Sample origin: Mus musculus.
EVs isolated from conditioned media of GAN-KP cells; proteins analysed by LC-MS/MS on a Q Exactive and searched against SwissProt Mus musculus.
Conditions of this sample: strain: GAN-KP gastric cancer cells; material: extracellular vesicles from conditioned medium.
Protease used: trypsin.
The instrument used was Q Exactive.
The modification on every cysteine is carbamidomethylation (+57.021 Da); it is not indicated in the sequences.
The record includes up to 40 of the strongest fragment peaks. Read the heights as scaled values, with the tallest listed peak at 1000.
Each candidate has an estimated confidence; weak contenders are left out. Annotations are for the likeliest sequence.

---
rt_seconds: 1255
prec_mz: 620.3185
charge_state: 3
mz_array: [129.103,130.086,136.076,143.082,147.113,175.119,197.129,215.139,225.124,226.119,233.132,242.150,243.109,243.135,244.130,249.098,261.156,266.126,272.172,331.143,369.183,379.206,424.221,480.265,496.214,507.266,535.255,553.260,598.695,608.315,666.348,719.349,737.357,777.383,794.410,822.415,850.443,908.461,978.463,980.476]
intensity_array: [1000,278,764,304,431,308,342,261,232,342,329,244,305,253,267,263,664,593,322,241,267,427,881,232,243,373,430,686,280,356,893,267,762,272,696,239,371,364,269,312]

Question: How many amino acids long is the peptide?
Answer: Peptide length = 15 residues.

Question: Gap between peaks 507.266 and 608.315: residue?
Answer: It works out to 101.049, which fits threonine (T) (residue mass 101.048).

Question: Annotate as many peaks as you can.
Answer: y1-H2O (129.10); y1-NH3 (130.09); Y immonium (136.08); y1 (147.11); LT-H2O internal (197.13); LT internal (215.14); b2-NH3 (225.12); b2 (242.15); NQ internal (243.11); EL internal (243.14); y2-NH3 (244.13); y2 (261.16); QH internal (266.13); b6++ (369.18); b3 (379.21); y3 (424.22); HQTE internal (496.21); b4 (507.27); y4-H2O (535.26); y4 (553.26); b5 (608.32); y5 (666.35); b6-H2O (719.35); b6 (737.36); y6-NH3 (777.38); y6 (794.41); b7 (850.44)

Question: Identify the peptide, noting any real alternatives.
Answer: LQHQTELTNQLEYNK
Probability: 0.99

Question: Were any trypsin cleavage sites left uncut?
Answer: No missed cleavages.

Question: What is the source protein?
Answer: Serine/threonine-protein kinase TAO1 (Taok1, Q5F2E8), residues 680 to 694.

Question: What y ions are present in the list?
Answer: y1, y2, y3, y4, y5 and y6.